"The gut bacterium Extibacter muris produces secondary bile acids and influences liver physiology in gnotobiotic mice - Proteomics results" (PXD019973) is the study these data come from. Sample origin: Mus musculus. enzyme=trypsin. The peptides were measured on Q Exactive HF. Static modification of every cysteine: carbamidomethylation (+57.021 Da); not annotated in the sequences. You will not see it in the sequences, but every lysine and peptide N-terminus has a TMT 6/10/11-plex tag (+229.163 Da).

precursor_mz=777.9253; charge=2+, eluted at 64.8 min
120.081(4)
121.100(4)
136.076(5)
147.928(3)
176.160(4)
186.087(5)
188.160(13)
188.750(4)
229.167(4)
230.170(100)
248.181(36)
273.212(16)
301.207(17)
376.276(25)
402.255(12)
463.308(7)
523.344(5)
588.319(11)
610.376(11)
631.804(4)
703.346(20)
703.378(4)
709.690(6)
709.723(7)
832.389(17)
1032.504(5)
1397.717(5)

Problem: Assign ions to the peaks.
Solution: 376.276 y1+, 523.344 y2+, 610.376 y3+, 301.207 b1+, 402.255 b2+, 588.319 b4+, 703.346 b5+, 832.389 b6+, 1032.504 b8+, 273.212 a1+, 120.081 immonium F, 230.170 tag ion

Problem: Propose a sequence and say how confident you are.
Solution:
1. ATADDELSFK: 99%

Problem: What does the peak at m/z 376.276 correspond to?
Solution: That peak, m/z 376.276, is y1+: the last residue (K), charge 1+.

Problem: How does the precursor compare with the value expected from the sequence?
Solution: That is an error of +1.1 ppm, since the calculated m/z is 777.9244.